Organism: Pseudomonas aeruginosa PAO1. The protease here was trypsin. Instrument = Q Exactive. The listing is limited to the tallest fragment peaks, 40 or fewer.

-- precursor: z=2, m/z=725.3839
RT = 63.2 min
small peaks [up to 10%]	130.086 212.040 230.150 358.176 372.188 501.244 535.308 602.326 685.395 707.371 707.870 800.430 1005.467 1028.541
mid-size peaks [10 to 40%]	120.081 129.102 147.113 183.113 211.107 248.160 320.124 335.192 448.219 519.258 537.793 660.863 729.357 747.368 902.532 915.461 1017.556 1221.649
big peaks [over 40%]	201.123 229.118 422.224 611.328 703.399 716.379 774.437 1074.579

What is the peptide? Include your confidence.
EVFGDKAPAISSTK
Confidence in the match: 0.99

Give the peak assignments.
imm F at 120.081, y1-H2O at 129.102, y1-NH3 at 130.086, y1 at 147.113, a2 at 201.123, b2-H2O at 211.107, b2 at 229.118, y2-H2O at 230.150, y2 at 248.160, int FGD at 320.124, y3 at 335.192, b3-H2O at 358.176, int GDKA at 372.188, y4 at 422.224, int FGDK at 448.219, y5 at 535.308, y11 2+ at 537.793, y12-H2O 2+ at 602.326, y12 2+ at 611.328, y13 2+ at 660.863, y7-H2O at 685.395, y7 at 703.399, precursor-H2O 2+ at 716.379, b7-H2O at 729.357, b7 at 747.368, y8 at 774.437, y9 at 902.532, b9 at 915.461, y10 at 1017.556, b10 at 1028.541, y11 at 1074.579, y12 at 1221.649

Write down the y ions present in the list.
y1, y2, y3, y4, y5, y7, y8, y9, y10, y11, y12 and y13.